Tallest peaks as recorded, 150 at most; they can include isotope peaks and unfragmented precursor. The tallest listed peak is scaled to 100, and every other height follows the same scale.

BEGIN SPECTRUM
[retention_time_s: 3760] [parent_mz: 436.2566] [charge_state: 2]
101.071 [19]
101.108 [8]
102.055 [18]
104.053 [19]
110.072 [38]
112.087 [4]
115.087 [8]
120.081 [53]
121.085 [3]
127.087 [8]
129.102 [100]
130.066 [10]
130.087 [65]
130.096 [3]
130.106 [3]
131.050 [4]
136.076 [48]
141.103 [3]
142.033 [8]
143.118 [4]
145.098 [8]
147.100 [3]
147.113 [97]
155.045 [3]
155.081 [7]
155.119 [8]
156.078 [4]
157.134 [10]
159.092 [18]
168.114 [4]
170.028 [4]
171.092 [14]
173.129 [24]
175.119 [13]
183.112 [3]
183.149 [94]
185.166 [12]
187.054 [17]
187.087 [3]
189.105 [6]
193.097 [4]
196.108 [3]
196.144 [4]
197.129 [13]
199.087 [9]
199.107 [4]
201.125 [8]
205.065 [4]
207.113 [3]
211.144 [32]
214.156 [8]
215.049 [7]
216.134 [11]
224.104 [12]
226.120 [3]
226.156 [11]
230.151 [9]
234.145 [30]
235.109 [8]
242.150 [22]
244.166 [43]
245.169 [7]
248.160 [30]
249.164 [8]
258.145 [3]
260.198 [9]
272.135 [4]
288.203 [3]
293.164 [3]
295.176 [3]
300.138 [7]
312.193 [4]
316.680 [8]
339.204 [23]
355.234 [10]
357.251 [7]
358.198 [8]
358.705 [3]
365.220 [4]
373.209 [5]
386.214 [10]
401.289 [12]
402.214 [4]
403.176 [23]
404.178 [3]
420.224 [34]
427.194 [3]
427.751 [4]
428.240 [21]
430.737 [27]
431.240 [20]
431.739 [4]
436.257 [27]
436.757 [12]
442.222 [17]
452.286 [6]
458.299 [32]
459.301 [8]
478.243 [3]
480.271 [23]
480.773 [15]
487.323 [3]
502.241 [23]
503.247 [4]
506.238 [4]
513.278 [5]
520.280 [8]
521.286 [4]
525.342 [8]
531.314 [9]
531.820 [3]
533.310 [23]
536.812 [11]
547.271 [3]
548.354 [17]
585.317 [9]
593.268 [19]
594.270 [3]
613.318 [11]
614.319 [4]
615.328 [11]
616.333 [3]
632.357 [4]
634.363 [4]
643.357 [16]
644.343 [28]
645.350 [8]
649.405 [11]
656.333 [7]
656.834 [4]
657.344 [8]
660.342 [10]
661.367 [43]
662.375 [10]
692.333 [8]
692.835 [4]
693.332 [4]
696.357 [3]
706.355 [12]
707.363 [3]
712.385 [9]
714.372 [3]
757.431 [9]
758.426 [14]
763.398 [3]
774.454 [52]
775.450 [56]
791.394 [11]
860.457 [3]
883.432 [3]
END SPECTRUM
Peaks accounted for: 147.113 -> y1 +K; 234.145 -> y2 +S; 420.224 -> y3 +W; 533.310 -> y4 +L; 661.367 -> y5 +Q; 774.454 -> y6 +L; 211.144 -> b2 +PL; 339.204 -> b3 +Q; 452.286 -> b4 +L; 129.102 -> y1-H2O; 130.087 -> y1-NH3; 216.134 -> y2-H2O; 402.214 -> y3-H2O; 643.357 -> y5-H2O; 644.343 -> y5-NH3; 757.431 -> y6-NH3; 183.149 -> a2; 436.257 -> parent++; 355.234 -> int. LQL; 101.071 -> Imm-Q; 101.108 -> Imm-K; 159.092 -> Imm-W; 436.757 -> parent++ M+1; 645.350 -> y5-NH3 M+1; 662.375 -> y5 M+1
ID: PLQLWSK - 0.99
Mods: none; Formula: C42H66N10O10; Theoretical neutral mass: 870.4963 Da; Error: +2.6 ppm; Intensity explained: 39%; Species: Mus musculus

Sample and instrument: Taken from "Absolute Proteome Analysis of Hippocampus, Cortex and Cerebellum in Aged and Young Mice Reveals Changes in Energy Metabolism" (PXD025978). The sample comes from Mus musculus. The sample: strain: C57BL/10J; extract: SDS lysate, MED FASP LysC and trypsin digest. Enzyme: trypsin. These are HCD spectra acquired on Q Exactive HF.